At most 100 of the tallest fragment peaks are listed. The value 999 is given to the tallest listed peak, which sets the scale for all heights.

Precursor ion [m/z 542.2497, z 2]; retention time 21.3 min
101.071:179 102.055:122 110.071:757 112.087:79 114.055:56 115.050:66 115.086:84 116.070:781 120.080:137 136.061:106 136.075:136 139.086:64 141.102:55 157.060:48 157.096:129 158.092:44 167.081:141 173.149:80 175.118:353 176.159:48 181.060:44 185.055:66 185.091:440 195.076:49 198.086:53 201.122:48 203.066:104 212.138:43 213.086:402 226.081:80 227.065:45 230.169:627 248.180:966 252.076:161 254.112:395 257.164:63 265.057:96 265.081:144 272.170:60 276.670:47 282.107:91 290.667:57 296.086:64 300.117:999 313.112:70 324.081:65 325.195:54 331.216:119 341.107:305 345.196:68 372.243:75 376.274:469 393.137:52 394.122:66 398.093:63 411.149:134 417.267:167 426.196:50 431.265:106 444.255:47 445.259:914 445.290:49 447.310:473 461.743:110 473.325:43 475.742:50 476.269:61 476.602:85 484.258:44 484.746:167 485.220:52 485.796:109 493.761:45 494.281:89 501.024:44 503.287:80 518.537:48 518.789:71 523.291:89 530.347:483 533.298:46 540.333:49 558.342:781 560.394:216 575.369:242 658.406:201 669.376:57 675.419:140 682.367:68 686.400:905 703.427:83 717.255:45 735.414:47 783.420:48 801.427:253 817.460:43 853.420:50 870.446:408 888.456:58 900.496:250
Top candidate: [+229.1629]-TNLQDS[+79.9663]P - tentative, 50%; else [+229.1629]-TNIQDS[+79.9663]P - tentative, 50%
Mass alone cannot separate the I and L versions.
Neutral mass: 1082.485 Da
Peak annotations (top candidate):
  101.071 immonium Q
  116.070 y1
  185.091 y2-98
  230.169 cleaved tag
  265.057 y2-18
  300.117 y3-98
  331.216 b1
  398.093 y3
  417.267 a2
  445.259 b2
  530.347 a3
  540.333 b3-18
  558.342 b3
  658.406 a4
  669.376 b4-17
  686.400 b4
  783.420 b5-18
  801.427 b5
  870.446 b6-98

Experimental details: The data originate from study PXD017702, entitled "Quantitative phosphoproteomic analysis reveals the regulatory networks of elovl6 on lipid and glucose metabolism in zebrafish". Taxonomy: Danio rerio. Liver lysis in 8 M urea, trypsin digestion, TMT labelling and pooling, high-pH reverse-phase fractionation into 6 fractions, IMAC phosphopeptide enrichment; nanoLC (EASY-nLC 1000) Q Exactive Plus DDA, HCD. Sample details: material: liver; extract: IMAC phosphopeptide enrichment; tmt mix: wild type and elovl6 knockout livers. Proteins were subjected to digestion with trypsin. Spectra were recorded on Q Exactive Plus using HCD fragmentation.